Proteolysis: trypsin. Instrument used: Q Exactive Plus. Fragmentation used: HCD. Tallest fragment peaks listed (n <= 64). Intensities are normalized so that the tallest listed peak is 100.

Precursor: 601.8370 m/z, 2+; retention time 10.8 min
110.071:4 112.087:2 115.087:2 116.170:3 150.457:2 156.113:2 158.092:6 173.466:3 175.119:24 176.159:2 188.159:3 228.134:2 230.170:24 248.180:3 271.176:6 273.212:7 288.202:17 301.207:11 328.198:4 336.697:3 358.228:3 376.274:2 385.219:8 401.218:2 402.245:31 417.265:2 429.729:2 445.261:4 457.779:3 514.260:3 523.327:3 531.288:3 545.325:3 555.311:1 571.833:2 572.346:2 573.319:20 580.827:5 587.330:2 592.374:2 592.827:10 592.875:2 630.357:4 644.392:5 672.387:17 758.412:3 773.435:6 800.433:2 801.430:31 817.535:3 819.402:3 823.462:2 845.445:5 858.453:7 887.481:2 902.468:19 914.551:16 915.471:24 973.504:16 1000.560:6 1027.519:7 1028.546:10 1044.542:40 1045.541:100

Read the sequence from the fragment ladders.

Precursor m/z 601.8370, charge 2+, neutral mass 1201.659 Da.

From a start of water plus a proton (19.018), the y ions read from the C-terminal end:
y1 175.119: +156.101 = R
y2 288.202: +113.083 = L/I
y(n) 402.245: +114.043 = tentatively N, or G + G
y(n) 531.288: +129.043 = E
y(n) 630.357: +99.069 = V
y(n) 758.412: +128.055 = Q
y(n) 845.445: +87.033 = S
y(n) 902.468: +57.023 = G
End of the y ladder to MH+: 300.20 = A with the terminal +229.16

b-ion ladder, read starting at the N-terminus, from a single proton (1.007):
b1 301.207: +300.200 = A with the terminal +229.16
b2 358.228: +57.021 = G
b3 445.261: +87.033 = S
b4 573.319: +128.058 = Q
b5 672.387: +99.068 = V
b6 801.430: +129.043 = E
b7 858.453: +57.023 = G
b8 915.471: +57.018 = G
Subtract the last b ion from the whole peptide (MH+, less water): 269.19 = tentatively L/I + R, order unknown

Sequence matched: [TMT6plex]-AGSQVEGGLR (theoretical mass 1201.662 Da). Note that the steps do not separate L from I.

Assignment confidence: high
Peak annotations: {"Imm-R-17": 112.087, "y1-17": 158.092, "y1": 175.119, "internal-QV": 228.134, "whole tag": 230.170, "y2-17": 271.176, "a1": 273.212, "y2": 288.202, "b1": 301.207, "y3-17": 328.198, "b2": 358.228, "y4-17": 385.219, "y4": 402.245, "a3": 417.265, "b3": 445.261, "y5-17": 514.260, "y5": 531.288, "a4": 545.325, "b4-18": 555.311, "b4": 573.319, "prec-18^2": 592.827, "y6": 630.357, "a5": 644.392, "b5": 672.387, "y7": 758.412, "a6": 773.435, "b6": 801.430, "y8": 845.445, "b7": 858.453, "a8": 887.481, "y9": 902.468, "b8": 915.471}